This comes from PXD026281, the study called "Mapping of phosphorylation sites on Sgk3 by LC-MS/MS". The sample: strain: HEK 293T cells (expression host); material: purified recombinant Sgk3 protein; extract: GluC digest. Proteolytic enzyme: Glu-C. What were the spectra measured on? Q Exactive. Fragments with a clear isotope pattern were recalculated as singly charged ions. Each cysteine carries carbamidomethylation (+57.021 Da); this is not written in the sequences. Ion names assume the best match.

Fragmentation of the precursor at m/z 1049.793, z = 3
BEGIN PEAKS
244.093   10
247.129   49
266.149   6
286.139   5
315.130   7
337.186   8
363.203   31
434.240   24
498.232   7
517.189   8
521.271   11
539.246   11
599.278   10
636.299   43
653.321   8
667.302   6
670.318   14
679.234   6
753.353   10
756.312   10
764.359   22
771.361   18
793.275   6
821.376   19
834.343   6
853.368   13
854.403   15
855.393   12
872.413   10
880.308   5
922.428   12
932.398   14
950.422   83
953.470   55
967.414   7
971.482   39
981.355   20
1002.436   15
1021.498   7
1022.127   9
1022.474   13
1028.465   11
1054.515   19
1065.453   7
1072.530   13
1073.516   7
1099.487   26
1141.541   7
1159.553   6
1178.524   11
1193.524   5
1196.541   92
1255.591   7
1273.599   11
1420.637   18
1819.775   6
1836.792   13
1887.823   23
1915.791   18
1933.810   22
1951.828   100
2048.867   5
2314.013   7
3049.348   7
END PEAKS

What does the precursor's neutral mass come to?
From (m/z − 1.00728) × 3 we get 3146.357 Da.

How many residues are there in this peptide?
A total of 31 residues.

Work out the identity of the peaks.
y2 +VE 247.129; y8 834.343; y10 +PA 1002.436; y11 +P 1099.487; y12 +P 1196.541; b5 498.232; b6 +T 599.278; b7 +A 670.318; b8 +T 771.361; b9 +T 872.413; b10 +V 971.482; b11 +T 1072.530; b12 +S 1159.553; b13 +N 1273.599; b14 +M[Oxidation] 1420.637; b18 1836.792; b19 +D 1951.828; b20 +P 2048.867; b23 +PPA 2314.013; y12-H2O 1178.524; b8-H2O 753.353; b9-H2O 854.403; b10-H2O 953.470; b11-H2O 1054.515; b12-H2O 1141.541; b13-H2O 1255.591; b18-NH3 1819.775; b19-CH4SO 1887.823; b19-H2O 1933.810; b19-H2O++ 967.414; precursor-CH4SO+++ 1028.465; QD internal 244.093; PPA internal 266.149; GEV internal 286.139; QGE internal 315.130; PPAA internal 337.186; PPPA internal 363.203; PPPAA internal 434.240; PPPAAS internal 521.271; PPAASD internal 539.246

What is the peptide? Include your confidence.
TGTTHTATTVTSNM[Oxidation]SSNQDPPPAASDQGEVE
Reliability: 99%
Competing matches: -

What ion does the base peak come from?
The annotation at m/z 1951.828 is b19, which stands for the first 19 residues (TGTTHTATTVTSNMSSNQD), charge 1+.